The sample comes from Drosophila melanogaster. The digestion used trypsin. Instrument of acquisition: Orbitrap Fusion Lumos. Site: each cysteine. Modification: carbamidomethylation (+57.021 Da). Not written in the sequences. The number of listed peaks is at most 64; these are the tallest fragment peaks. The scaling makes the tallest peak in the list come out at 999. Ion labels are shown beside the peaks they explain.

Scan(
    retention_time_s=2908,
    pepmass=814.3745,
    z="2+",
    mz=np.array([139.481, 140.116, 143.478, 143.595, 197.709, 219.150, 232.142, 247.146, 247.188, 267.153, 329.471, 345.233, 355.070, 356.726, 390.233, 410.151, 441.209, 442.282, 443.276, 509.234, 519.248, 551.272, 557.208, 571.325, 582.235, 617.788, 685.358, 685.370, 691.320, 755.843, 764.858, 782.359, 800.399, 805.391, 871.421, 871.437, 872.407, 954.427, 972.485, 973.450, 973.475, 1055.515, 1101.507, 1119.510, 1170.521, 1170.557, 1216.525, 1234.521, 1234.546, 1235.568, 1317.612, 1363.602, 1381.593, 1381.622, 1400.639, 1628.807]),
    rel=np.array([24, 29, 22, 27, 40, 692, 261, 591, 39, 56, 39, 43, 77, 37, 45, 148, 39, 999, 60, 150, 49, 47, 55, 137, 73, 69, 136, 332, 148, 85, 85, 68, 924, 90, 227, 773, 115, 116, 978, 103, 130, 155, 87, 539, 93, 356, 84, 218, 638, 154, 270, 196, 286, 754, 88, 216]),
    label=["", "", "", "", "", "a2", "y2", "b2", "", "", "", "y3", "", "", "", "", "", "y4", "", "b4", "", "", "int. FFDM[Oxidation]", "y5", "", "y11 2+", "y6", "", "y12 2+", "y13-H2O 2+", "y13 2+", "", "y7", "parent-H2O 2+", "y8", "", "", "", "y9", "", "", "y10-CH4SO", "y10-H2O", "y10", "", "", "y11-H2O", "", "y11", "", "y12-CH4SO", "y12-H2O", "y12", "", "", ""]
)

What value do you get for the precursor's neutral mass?
Mass (neutral) 1626.734 Da, computed as (m/z − 1.00728) × 2.

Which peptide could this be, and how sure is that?
VFFDM[Oxidation]TADNEPLGR
Confidence: almost certain, 99%
Could also be: -

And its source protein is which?
Peptidyl-prolyl cis-trans isomerase (Cyp1, P25007), residues 69 to 82.

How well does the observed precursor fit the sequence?
m/z calculated: 814.3747. Resulting error: -0.2 ppm.

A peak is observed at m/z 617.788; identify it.
The peak at m/z 617.788 comes from y11 2+, that is, the last 11 residues (DMTADNEPLGR), charge 2+.